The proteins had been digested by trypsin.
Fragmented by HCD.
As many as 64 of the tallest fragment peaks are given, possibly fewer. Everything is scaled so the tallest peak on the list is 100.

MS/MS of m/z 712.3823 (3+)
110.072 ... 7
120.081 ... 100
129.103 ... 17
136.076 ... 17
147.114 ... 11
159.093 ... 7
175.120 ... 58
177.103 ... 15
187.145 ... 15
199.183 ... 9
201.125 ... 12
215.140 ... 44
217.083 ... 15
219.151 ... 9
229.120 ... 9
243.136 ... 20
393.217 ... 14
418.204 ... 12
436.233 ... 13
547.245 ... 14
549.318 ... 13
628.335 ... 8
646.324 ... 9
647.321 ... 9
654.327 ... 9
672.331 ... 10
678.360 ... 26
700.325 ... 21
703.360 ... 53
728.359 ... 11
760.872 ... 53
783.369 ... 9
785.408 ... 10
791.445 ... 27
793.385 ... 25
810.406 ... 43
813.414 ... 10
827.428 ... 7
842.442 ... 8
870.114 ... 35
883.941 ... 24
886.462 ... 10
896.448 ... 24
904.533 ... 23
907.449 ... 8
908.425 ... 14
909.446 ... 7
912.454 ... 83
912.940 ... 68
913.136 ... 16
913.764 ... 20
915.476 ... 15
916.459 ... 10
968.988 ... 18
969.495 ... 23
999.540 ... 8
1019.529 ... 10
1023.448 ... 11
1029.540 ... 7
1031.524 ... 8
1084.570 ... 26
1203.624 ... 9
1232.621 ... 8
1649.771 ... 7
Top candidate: TDVEAATDLTTLLIEIFNR (fairly high, 90%)
Mods: none
Error: +4.4 ppm
Backbone bonds with an ion: 7 of 18
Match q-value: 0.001
Neutral mass: 2134.125 Da
Interpreted peaks: 120.08 = Imm-F, 175.12 = y1+, 217.08 = b2+, 436.23 = y3+, 549.32 = y4+, 678.36 = y5+, 791.45 = y6+, 904.53 = y7+
Likely also present: LEGERDITLGFVDLLRDDFVEQDR, 4+, precursor 713.36. Ions: 243.14 = b2+, 418.20 = y3+, 646.32 = y5+, 700.33 = b6+, 793.39 = y6+, 813.41 = b7+, 1023.45 = y8+, 1084.57 = b10+